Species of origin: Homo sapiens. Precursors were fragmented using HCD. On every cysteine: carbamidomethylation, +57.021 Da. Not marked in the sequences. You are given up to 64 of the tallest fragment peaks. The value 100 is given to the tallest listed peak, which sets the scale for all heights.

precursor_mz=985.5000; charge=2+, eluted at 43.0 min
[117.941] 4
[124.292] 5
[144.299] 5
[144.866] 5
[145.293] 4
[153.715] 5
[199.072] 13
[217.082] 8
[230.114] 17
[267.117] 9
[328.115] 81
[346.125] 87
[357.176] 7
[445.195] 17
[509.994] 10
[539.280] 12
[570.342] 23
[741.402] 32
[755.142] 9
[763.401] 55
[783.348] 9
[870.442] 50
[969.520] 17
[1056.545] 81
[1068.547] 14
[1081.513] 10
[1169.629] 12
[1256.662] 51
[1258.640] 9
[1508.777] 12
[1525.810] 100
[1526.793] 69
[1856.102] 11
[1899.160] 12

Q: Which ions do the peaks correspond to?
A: 1525.81 [y15]; 346.13 [b3]; 328.12 [b3-H2O]; 1056.55 [y10]; 763.40 [y15++]; 1256.66 [y12]; 870.44 [y8]; 741.40 [y7]; 570.34 [y5]; 445.20 [b4]; 969.52 [y9]; 199.07 [b2-H2O]; 1508.78 [y15-NH3]; 1169.63 [y11]; 783.35 [b8-H2O]; 217.08 [b2]; 357.18 [PTAS internal]

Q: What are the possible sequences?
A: DTEVPTASISVEGNPALNR [0.99]